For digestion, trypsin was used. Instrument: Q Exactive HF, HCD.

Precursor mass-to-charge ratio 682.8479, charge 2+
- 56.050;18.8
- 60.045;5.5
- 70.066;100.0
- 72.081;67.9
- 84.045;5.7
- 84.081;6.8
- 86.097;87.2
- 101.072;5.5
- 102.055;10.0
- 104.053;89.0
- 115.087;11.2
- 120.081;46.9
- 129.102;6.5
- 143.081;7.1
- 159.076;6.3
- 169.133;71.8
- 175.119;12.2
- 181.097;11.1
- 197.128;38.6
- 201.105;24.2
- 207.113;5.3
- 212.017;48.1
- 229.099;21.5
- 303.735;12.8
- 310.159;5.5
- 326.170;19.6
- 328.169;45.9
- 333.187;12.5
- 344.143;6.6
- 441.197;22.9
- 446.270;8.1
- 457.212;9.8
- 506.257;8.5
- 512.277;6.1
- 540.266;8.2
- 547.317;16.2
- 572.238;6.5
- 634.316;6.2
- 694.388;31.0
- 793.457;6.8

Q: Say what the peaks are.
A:
175.119	y1
333.187	y3
446.270	y4
547.317	y5
694.388	y6
793.457	y7
229.099	b2
328.169	b3
457.212	b4
572.238	b5
310.159	b3-H2O
201.105	a2
159.076	internal TG
169.133	internal PV-CO
197.128	internal PV
326.170	internal PVE
344.143	internal VED
441.197	internal PVED
540.266	internal PVEDV
70.066	imm. P
72.081	imm. V
84.045	imm. E-H2O
86.097	imm. L/I
102.055	imm. E
104.053	imm. M
120.081	imm. F

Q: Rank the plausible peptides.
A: MPVEDVFTITGR 99%